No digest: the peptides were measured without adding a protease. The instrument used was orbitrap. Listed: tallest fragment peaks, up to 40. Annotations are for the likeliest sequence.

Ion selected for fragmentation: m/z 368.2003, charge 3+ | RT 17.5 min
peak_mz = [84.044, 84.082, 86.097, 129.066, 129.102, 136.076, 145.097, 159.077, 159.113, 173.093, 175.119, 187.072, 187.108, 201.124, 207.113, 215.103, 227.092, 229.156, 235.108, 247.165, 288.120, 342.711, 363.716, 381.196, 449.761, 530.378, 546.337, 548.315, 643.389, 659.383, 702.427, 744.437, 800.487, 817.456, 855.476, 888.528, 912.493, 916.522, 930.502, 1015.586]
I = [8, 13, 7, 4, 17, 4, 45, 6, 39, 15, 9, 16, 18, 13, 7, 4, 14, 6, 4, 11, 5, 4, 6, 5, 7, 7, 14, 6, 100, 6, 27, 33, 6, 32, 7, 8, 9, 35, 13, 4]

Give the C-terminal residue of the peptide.
Arginine, written R.

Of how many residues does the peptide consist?
Residues: 11.

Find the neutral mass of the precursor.
1101.579 Da, calculated as (m/z − 1.00728) × 3.

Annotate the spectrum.
175.12 → y1 +R
546.34 → y5
643.39 → y6 +P
744.44 → y7 +T
930.50 → y9 +GE
173.09 → b2 +TA
363.72 → y7-18^2+
855.48 → y8-18
912.49 → y9-18
145.10 → a2
129.07 → internal AG
159.08 → internal GE-28
187.07 → internal GE
288.12 → internal GET
84.04 → imm E-18
84.08 → imm K-17

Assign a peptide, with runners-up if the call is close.
  TAGETPSGVKR (prob. 99%)

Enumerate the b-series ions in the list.
b2.

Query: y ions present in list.
y1, y5, y6, y7 and y9.

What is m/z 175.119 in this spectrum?
At m/z 175.119: y1, corresponding to the last residue (R), charge 1+.

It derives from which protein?
Translation initiation factor eIF2B subunit delta (EIF2B4, Q9UI10), residues 133 to 143.